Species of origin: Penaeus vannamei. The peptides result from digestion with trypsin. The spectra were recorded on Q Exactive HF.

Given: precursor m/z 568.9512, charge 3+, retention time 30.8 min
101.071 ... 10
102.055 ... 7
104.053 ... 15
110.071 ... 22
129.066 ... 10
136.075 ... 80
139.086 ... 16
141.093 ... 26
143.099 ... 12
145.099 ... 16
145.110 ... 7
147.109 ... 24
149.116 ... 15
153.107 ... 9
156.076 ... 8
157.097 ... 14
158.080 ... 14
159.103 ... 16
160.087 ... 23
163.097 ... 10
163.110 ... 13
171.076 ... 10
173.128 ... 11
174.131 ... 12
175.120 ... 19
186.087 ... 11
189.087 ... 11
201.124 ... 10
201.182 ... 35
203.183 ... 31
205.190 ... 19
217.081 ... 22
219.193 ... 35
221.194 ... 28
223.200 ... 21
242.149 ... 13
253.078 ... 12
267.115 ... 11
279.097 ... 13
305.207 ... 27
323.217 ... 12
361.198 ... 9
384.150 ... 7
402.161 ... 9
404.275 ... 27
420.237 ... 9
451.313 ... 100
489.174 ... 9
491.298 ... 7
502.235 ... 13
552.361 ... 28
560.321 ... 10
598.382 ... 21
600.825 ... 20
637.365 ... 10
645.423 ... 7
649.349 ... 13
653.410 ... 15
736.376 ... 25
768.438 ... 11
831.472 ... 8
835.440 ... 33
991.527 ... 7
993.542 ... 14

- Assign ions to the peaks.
  101.071 imm(Q), 104.053 imm(M), 136.075 imm(Y), 189.087 a(2), 217.081 b(2), 384.150 b(4)-H2O, 402.161 b(4), 451.313 y(1), 552.361 y(2), 653.410 y(3), 736.376 y(10)-NH3²⁺, 768.438 y(4)

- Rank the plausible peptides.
  1. TDGQLQMYDTTK[+304.2054], probability 0.99

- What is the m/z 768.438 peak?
  m/z 768.438 is assigned as y(4), that is, the last 4 residues (DTTK), charge 1+.